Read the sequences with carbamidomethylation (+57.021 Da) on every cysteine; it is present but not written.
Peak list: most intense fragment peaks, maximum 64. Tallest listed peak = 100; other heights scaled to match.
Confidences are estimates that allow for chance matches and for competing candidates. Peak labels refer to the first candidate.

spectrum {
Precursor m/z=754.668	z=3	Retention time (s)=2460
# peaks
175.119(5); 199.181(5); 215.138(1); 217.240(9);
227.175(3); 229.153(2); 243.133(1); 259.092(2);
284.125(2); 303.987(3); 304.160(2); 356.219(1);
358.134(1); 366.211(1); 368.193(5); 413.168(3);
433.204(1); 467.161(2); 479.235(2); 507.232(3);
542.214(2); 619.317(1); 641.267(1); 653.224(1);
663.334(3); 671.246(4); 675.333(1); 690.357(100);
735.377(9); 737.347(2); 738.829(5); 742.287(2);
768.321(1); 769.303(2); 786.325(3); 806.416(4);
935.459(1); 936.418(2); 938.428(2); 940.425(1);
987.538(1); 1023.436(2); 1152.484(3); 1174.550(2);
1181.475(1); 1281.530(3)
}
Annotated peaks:
229.153 y2
366.211 y3
735.377 y7
368.193 y7^2+
806.416 y8
935.459 y9
738.829 y14^2+
786.325 b7
768.321 b7-H2O
769.303 b7-NH3
Top hit: VEEDNQAPGEEEEAPSNAHPL
Estimated probability: 0.90
Peptide ends: one end was not made by the enzyme
Residues whose order the peaks leave open: V1-A7, P8-E12, P15-A18, P20-L21

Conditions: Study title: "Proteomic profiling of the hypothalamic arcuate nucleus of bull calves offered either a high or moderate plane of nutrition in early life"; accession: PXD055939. Sample species: Bos taurus. Recorded for this sample: material: hypothalamic arcuate nucleus. Proteolysis: trypsin. For these measurements the instrument was Q Exactive HF and fragmentation was done by HCD.